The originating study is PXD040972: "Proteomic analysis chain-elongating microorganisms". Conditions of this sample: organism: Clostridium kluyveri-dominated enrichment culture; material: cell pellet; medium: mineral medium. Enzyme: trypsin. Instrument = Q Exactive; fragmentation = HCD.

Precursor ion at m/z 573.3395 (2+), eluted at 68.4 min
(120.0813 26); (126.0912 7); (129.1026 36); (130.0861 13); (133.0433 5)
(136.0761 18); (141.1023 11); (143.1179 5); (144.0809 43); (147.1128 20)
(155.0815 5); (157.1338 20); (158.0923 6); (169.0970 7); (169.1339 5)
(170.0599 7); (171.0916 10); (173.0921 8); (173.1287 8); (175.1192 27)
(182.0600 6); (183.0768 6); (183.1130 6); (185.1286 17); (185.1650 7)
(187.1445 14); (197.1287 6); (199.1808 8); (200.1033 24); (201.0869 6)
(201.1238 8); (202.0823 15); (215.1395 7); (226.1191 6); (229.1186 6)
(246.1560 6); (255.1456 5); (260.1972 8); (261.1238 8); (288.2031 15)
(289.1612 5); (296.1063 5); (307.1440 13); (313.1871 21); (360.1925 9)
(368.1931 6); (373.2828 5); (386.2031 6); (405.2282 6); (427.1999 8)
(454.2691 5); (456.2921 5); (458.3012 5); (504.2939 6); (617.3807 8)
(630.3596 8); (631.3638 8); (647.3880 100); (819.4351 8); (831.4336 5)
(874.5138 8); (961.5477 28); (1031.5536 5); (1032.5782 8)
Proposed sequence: LASNIPYVIR - near certain
Chemical formula: C53H88N14O14 | Monoisotopic mass: 1144.6604 Da | Error: +3.5 ppm | Bond coverage: 7 of 9 | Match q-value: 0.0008 | Order taken from the database: P6-V8
Ion assignments: imm Y at 136.0761; a2 at 157.1338; y1-NH3 at 158.0923; y1 at 175.1192; b2 at 185.1286; y2 at 288.2031; internal PYV at 360.1925; b4-H2O at 368.1931; b4 at 386.2031; y5-NH3 at 630.3596; y5 at 647.3880; y7 at 874.5138; y8 at 961.5477; y9 at 1032.5782